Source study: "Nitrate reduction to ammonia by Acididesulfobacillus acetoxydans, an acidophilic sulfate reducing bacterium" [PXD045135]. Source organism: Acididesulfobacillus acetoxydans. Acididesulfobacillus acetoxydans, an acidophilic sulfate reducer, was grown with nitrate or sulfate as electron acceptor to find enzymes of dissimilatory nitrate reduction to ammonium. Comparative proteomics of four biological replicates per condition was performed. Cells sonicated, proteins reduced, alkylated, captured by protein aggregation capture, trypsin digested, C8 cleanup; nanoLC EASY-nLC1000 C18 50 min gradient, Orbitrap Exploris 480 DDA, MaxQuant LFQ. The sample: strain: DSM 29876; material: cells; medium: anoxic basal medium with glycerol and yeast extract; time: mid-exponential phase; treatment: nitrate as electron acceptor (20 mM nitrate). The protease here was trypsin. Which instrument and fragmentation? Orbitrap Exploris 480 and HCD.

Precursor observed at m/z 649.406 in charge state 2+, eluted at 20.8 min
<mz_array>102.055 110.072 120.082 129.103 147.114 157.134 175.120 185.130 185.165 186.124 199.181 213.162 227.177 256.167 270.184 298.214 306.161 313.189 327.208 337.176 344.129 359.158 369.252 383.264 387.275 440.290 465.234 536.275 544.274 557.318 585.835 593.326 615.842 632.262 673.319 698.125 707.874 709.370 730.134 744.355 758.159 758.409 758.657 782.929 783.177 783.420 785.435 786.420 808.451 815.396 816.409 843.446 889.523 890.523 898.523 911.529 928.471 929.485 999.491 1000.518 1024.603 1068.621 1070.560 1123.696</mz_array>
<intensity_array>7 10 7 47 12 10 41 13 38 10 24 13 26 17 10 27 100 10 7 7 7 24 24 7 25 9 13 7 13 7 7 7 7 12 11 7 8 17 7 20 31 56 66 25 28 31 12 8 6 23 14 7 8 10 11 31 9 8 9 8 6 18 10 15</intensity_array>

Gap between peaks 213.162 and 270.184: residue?
Peak-to-peak difference 57.022; matches glycine (G), residue mass 57.021.

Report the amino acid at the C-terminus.
The residue is arginine (R).

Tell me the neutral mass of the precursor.
Take the m/z, subtract 1.00728, multiply what remains by 2, and you get 1296.797 Da.

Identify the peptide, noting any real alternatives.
{"LVGIISRGDIVR": "99%"}

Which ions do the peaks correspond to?
175.120 -> y1, 185.165 -> a2, 213.162 -> b2, 270.184 -> b3, 383.264 -> b4, 387.275 -> y3, 785.435 -> y7-NH3, 898.523 -> y8-NH3, 911.529 -> b9, 1024.603 -> b10, 1068.621 -> y10-NH3, 1123.696 -> b11

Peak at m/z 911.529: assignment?
The peak at m/z 911.529 belongs to b9, i.e. the first 9 residues (LVGIISRGD), charge 1+.

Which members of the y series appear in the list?
y1 and y3.